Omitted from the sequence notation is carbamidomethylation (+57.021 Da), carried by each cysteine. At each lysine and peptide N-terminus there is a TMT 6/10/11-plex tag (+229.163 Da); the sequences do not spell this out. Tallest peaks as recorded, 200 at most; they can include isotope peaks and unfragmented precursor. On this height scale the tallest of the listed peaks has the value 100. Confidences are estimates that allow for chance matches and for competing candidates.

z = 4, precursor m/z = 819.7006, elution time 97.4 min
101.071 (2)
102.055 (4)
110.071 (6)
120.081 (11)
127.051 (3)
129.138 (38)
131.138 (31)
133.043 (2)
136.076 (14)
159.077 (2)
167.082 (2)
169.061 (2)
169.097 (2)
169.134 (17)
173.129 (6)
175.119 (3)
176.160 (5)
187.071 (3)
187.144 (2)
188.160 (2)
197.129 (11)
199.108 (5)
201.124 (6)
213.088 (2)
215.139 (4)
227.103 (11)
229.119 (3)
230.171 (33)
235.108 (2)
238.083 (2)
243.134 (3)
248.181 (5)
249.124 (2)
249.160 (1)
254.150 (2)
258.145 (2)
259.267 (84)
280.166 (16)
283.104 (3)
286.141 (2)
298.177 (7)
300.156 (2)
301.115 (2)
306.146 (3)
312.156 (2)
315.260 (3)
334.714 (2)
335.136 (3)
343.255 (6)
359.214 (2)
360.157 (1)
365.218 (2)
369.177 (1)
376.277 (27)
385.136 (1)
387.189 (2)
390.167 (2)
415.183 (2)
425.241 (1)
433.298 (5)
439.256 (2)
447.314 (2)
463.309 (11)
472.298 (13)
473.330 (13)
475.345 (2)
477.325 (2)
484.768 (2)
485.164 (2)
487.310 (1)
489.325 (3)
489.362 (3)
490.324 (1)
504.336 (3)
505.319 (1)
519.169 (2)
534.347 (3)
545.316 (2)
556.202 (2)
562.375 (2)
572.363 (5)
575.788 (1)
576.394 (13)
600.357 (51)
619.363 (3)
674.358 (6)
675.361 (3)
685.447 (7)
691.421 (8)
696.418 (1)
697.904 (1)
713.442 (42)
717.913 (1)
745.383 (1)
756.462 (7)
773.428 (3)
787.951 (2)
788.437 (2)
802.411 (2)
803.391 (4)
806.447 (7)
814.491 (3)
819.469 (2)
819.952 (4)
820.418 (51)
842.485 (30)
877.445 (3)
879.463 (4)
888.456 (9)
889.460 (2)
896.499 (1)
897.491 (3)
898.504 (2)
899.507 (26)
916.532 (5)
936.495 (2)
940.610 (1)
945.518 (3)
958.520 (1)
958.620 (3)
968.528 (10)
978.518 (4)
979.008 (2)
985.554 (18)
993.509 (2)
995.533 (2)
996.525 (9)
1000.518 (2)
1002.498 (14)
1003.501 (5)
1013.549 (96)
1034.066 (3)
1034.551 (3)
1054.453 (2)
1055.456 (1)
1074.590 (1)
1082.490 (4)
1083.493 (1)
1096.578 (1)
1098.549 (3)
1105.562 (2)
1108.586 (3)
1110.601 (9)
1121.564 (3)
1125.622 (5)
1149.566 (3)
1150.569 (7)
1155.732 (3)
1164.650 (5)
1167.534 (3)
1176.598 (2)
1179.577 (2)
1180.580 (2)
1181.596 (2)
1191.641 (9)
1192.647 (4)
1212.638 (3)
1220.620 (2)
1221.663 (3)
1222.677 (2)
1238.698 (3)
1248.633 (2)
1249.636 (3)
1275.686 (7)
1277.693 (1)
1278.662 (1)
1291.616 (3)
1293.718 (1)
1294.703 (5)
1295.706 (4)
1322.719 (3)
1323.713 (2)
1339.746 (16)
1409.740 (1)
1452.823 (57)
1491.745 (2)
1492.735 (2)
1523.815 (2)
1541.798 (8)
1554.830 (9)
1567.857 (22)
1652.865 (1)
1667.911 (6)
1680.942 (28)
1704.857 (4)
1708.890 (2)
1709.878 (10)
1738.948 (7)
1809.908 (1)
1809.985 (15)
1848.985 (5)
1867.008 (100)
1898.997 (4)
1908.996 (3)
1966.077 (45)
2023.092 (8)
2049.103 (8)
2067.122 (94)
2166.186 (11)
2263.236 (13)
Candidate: IEQIEGNPVTVGEIDITLYRDDLSK
Reliability: 99%
Molecular formula: C139[13C]8H241N33[15N]2O48
Monoisotopic mass: 3274.7702 Da
Mass error: +0.9 ppm
Precursor neutral mass: 3274.773 Da
Fragment matches: immonium Q (101.071), immonium E (102.055), reporter (129.138), reporter (131.138), immonium Y (136.076), int. EG-28 (159.077), int. EG-18 (169.061), int. PV-28 (169.134), int. VT-28 (173.129), int. EG (187.071), int. IT-28 (187.144), int. PV (197.129), int. VT (201.124), int. IT (215.139), int. ID (229.119), intact tag (230.171), int. IE (243.134), int. TVG (258.145), int. PVT-18 (280.166), int. EGN-18 (283.104), int. VGE (286.141), int. PVT (298.177), int. IEG (300.156), int. EGN (301.115), a1 (315.260), b1 (343.255), y1 (376.277), int. TVGE (387.189), int. GEID (415.183), y2 (463.309), b2 (472.298), a3 (572.363), y3 (576.394), b3 (600.357), a4 (685.447), y4 (691.421), b4-17 (696.418), b4 (713.442), y10-18^2+ (717.913), y5-18 (788.437), y5 (806.447), a5 (814.491), b5 (842.485), y13-18^2+ (896.499), b6 (899.507), y6-17 (945.518), y24^3+ (978.518), a7 (985.554), b7-18 (995.533), b7-17 (996.525), b7 (1013.549), y16^2+ (1034.066), y17-18^2+ (1074.590), y7-17 (1108.586), b8 (1110.601), y7 (1125.622), y8-17 (1221.663), y8 (1238.698), y9-17 (1322.719), y9-17 13C (1323.713), y9 (1339.746), y10 (1452.823), y11 (1567.857), y12 (1680.942), y13 (1809.985), y14-18 (1848.985), y14 (1867.008), y15 (1966.077), y16-18 (2049.103), y16 (2067.122), y17 (2166.186), y18 (2263.236)

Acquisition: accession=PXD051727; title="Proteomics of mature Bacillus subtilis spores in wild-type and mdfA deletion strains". Species: Bacillus subtilis PY79. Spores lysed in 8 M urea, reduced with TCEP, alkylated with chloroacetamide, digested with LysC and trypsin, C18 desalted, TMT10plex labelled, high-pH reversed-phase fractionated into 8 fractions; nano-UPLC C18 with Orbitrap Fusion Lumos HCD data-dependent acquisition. Experimental condition: strain: PY79; material: mature spores; extract: high pH reversed-phase peptide fraction; fraction: 3. The peptides come from proteins digested with trypsin.